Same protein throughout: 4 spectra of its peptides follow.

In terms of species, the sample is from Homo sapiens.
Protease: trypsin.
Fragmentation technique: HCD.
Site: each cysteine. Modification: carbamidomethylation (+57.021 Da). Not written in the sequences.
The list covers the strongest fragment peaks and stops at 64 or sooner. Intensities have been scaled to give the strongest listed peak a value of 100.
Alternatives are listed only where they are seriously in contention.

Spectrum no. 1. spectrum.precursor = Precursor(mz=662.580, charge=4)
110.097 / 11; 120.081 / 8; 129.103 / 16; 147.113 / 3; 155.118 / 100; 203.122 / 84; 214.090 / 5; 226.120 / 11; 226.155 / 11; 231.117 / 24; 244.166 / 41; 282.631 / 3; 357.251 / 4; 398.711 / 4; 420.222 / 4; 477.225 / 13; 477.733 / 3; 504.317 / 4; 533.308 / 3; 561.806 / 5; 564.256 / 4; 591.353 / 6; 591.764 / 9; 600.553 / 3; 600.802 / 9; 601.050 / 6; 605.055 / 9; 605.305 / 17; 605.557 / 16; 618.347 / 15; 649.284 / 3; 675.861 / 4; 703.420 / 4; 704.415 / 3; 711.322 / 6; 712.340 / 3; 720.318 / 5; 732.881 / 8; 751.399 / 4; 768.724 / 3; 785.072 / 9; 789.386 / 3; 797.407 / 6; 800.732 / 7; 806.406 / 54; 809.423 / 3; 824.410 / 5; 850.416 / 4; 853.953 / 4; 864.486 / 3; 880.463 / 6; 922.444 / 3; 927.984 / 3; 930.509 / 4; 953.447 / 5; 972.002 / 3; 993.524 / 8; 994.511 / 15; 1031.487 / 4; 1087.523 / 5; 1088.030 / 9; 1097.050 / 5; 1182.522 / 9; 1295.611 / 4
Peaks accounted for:
ion	m/z
y1	147.113
y2	244.166
y3	357.251
y4	504.317
y5	591.353
y7	809.423
y8	880.463
y9	994.511
y10++	561.806
y11++	618.347
y12++	675.861
y13++	732.881
y14++	797.407
y15++	853.953
y21+++	806.406
y21++++	605.055
b2	231.117
y1-H2O	129.103
y2-H2O	226.155
y9-CH4SO	930.509
y19-NH3++	1088.030
a2	203.122
int PQ	226.120
int PQNH	477.225
int PQNHS	564.256
int PQNHSF	711.322
immonium F	120.081
y21++++ isotope	605.305
y21++++ 2nd isotope	605.557
Proposed peptides:
1. VMPQNHSFLENDLKNAM(ox)ASFLPK | 0.99

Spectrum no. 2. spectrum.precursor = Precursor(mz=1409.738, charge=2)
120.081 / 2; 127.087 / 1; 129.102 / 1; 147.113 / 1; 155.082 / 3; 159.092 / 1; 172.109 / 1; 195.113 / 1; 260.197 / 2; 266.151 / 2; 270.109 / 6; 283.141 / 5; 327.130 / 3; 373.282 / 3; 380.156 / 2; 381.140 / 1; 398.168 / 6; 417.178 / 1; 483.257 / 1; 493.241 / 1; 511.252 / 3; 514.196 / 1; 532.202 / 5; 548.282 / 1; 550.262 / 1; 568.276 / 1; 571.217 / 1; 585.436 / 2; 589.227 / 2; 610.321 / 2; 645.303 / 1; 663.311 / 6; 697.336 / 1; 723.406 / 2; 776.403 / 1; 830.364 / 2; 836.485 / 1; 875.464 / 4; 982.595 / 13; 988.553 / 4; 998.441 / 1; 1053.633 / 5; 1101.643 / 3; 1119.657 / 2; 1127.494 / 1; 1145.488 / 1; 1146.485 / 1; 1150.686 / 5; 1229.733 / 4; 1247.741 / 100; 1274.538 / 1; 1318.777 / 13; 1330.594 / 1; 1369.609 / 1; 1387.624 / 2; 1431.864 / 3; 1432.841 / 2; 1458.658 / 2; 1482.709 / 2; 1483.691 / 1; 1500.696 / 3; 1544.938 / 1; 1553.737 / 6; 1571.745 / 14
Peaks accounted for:
ion	m/z
y1	147.113
y2	260.197
y3	373.282
y5	585.436
y9	982.595
y10	1053.633
y11	1150.686
y12	1247.741
y13	1318.777
y14	1431.864
y15	1544.938
b7	568.276
b9	830.364
b11	1145.488
b12	1274.538
b13	1387.624
b14	1500.696
b15	1571.745
y1-H2O	129.102
y12-H2O	1229.733
b7-H2O	550.262
b8-H2O	697.336
b10-H2O	998.441
b11-H2O	1127.494
b13-H2O	1369.609
b14-H2O	1482.709
b15-H2O	1553.737
int GP-CO	127.087
int GP	155.082
int PP	195.113
int APP	266.151
int PGD	270.109
int PGQ	283.141
int GPGD	327.130
int PGQD	398.168
int PGDF	417.178
int PGQDL	511.252
int PGDFD	532.202
int PPAPGQ	548.282
int PGQDLV	610.321
immonium F	120.081
immonium W	159.092
b11 isotope	1146.485
Proposed peptides:
1. AGLGPGDFDWEELLAPPAPGQDLVILK | 0.98

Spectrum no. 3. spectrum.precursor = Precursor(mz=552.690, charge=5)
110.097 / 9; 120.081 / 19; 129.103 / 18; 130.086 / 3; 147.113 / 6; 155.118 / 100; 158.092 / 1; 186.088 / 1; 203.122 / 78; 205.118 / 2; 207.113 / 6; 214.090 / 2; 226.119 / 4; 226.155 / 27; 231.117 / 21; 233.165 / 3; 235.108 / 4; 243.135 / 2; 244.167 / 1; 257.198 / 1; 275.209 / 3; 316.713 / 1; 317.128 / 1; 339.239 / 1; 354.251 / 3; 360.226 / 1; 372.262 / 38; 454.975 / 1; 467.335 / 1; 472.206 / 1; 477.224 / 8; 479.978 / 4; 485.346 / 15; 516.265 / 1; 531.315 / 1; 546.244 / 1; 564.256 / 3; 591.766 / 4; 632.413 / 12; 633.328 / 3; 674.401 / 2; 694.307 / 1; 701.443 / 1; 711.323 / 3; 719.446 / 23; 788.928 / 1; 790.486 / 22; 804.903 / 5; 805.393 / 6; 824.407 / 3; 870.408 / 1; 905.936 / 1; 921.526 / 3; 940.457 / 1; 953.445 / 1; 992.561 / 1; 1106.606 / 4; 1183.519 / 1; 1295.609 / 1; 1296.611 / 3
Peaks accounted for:
ion	m/z
y1	147.113
y2	275.209
y3	372.262
y4	485.346
y5	632.413
y5++	316.713
y6	719.446
y6++	360.226
y7	790.486
y8	921.526
y9	992.561
y10	1106.606
y12++	674.401
y14++	788.928
b2	231.117
y1-H2O	129.103
y1-NH3	130.086
y2-H2O	257.198
y3-H2O	354.251
y4-H2O	467.335
y6-H2O	701.443
a2	203.122
int NA-CO	158.092
int NA	186.088
int SF-CO	207.113
int PQ	226.119
int PK	226.155
int SF	235.108
int LE	243.135
int NAM	317.128
int LPK	339.239
int LEND	472.206
int PQNH	477.224
int PQNHS	564.256
int PQNHSF	711.323
immonium F	120.081
Proposed peptides:
1. VMPQNHSFLENDLKNAMASFLPKK | 0.99

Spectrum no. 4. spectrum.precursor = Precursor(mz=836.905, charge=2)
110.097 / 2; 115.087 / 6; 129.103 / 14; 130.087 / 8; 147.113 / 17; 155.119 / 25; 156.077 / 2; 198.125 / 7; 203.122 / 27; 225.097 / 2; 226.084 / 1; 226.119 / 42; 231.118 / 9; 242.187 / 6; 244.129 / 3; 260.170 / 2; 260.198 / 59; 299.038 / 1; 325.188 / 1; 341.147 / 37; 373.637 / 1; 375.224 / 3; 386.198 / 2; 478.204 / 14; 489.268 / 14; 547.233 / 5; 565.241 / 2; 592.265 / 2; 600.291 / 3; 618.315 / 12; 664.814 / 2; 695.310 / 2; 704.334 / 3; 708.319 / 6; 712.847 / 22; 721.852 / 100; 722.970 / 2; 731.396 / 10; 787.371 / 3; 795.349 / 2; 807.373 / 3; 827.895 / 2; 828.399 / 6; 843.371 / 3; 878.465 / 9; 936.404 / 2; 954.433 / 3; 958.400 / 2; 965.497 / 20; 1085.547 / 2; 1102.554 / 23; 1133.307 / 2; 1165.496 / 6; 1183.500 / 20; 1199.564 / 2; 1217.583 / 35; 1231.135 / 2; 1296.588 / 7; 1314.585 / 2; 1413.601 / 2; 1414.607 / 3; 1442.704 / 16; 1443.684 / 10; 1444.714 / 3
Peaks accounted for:
ion	m/z
y1	147.113
y2	260.198
y3	375.224
y4	489.268
y5	618.315
y6	731.396
y7	878.465
y8	965.497
y9	1102.554
y10	1217.583
y12	1442.704
y12++	721.852
y13++	787.371
b2	231.118
b6	708.319
b7	795.349
y1-H2O	129.103
y1-NH3	130.087
y2-H2O	242.187
y10-H2O	1199.564
y11-NH3++	664.814
y12-H2O++	712.847
a2	203.122
precursor-H2O++	827.895
precursor-NH3++	828.399
int PQ-CO	198.125
int HS	225.097
int PQ	226.119
int PQN(deam)	341.147
int PQN(deam)H	478.204
int PQN(deam)HS	565.241
Proposed peptides:
1. VMPQN(deam)HSFLENDLK | 0.98

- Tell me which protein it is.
  ATPase PAAT (PAAT, Q9H8K7).

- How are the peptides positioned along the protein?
  AGLGPGDFDWEELLAPPAPGQDLVILK (36-62), VMPQNHSFLENDLK (296-309), VMPQNHSFLENDLKNAMASFLPK (296-318), VMPQNHSFLENDLKNAMASFLPKK (296-319).

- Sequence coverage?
  51 of its 445 residues (11%).